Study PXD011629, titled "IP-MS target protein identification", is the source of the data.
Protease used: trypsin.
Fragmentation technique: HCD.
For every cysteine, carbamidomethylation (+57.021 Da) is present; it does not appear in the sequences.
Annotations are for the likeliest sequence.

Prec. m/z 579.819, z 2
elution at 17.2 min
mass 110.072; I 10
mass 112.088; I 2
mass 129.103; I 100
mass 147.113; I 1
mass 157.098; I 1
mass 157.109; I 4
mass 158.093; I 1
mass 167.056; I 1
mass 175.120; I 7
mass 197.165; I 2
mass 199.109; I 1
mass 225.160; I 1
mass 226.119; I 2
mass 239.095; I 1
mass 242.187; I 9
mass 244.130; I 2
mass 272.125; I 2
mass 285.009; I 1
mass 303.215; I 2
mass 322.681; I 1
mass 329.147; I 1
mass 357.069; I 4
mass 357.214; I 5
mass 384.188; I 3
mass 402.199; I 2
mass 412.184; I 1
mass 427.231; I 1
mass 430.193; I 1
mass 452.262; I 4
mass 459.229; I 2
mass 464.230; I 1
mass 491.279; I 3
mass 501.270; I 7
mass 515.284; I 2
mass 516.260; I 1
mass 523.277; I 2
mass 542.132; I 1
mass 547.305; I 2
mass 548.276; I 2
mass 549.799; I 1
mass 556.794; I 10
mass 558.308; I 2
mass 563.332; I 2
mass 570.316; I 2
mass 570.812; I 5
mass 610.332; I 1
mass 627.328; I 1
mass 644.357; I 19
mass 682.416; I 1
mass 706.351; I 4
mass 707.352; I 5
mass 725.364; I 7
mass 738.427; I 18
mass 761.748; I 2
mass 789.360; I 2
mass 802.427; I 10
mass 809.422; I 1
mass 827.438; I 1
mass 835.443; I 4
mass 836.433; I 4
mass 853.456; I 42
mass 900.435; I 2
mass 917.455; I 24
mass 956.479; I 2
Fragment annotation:
112.09  imm(R-NH3)
129.10  y1-H2O
147.11  y1
225.16  b2-NH3
242.19  b2
303.22  y2
322.68  y5++
357.21  b3
402.20  KN(deam)GT internal
427.23  y8-CH4SO++
459.23  y8++
491.28  y9-CH4SO++
515.28  b5
523.28  y9++
547.31  y4
570.81  p-H2O++
627.33  y5-NH3
644.36  y5
738.43  y7-CH4SO
802.43  y7
853.46  y8-CH4SO
900.44  y8-NH3
917.46  y8
Rank 1: IKN(deam)GTPPM(ox)RK, very likely
PTMs: deamidation on N3 and oxidation on M8
Cleavages seen: 7 of 9